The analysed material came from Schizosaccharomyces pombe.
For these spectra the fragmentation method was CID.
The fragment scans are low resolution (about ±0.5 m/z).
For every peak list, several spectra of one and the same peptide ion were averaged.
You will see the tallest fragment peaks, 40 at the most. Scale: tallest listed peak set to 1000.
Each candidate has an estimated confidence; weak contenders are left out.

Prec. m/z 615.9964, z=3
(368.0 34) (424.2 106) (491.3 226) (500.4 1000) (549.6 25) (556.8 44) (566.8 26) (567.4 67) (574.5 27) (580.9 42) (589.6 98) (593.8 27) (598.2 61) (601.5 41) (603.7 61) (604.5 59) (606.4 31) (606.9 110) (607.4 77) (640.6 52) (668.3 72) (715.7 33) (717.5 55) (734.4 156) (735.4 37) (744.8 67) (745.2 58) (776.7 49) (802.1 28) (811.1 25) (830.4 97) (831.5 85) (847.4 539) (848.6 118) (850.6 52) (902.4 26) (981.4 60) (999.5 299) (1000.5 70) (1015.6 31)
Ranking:
- GPAPLNLAIPAYTFEGSK (prob. 0.90)
Modifications: none; Chemical formula: C86H132N20O25; Calculated monoisotopic mass: 1844.9672 Da; Intensity explained: 73%; Bond coverage: 8 of 17; Source protein: Cytochrome b-c1 complex subunit Rieske, mitochondrial (rip1, Q09154); Protein positions: 207-224
Peak assignments:
567.4  y5
668.3  y6
902.4  y8
999.5  y9
500.4  y9²⁺
556.8  y10²⁺
811.1  y15²⁺
734.4  b8
847.4  b9
424.2  b9²⁺
1015.6  b11
589.6  b12²⁺
850.6  b17²⁺
491.3  y9-H2O²⁺
830.4  b9-NH3
735.4  b8+i
848.6  b9+i
1000.5  y9+i